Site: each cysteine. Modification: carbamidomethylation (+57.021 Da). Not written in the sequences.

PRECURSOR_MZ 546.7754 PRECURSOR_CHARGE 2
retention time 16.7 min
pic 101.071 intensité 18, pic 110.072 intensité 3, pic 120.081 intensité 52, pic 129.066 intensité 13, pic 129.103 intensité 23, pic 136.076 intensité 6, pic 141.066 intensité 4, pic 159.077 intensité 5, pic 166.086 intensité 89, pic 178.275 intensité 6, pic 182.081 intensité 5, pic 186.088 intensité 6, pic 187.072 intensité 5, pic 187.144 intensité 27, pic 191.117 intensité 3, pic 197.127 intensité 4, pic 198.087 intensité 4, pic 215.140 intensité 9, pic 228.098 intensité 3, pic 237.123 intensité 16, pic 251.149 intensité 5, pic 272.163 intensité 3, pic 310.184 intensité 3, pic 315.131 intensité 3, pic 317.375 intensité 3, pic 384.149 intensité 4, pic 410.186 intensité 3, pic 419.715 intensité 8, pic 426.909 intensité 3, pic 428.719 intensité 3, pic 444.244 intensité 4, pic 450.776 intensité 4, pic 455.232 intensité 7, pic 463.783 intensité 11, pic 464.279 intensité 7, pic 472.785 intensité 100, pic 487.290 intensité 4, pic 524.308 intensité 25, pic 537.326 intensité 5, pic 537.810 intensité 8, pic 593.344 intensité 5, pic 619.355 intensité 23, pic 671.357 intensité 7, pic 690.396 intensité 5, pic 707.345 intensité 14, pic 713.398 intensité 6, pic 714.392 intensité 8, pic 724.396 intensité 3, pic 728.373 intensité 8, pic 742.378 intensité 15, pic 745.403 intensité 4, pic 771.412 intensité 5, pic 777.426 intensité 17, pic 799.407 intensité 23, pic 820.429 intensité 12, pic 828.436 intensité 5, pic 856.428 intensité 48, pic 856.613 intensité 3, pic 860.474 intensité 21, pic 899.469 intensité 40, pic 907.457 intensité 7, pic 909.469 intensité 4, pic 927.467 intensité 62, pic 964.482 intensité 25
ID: GAGSIREAGGAF
Estimated confidence: 0.99
Modified residues: none; Chemical formula: C46H73N15O16; Precursor mass error: +0.3 ppm; Share of listed intensity explained: 56%; Bond coverage: 9 of 11; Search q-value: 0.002; Species: Homo sapiens; Observed mass: 1091.536 Da; Specificity: one end was not made by the enzyme
Peak annotations: y1+ (166.086), y2+ (237.123), y7+ (707.345), y8+ (820.429), y9+ (907.457), y10+ (964.482), b2+ (129.066), b3+ (186.088), b7+ (671.357), b8+ (742.378), b9+ (799.407), b10+ (856.428), b10++ (428.719), b11+ (927.467), b10-H2O++ (419.715), b11-H2O+ (909.469), b11-H2O++ (455.232), a2+ (101.071), a8+ (714.392), a9+ (771.412), a10+ (828.436), a11+ (899.469), int. EAGG (315.131), immonium F (120.081)

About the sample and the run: The origin of the sample is Homo sapiens. Sample conditions: material: sperm; extract: acid-extracted protamines, gel bands of protamine 1 and 2. Protease: chymotrypsin. Instrument | Orbitrap Fusion Lumos.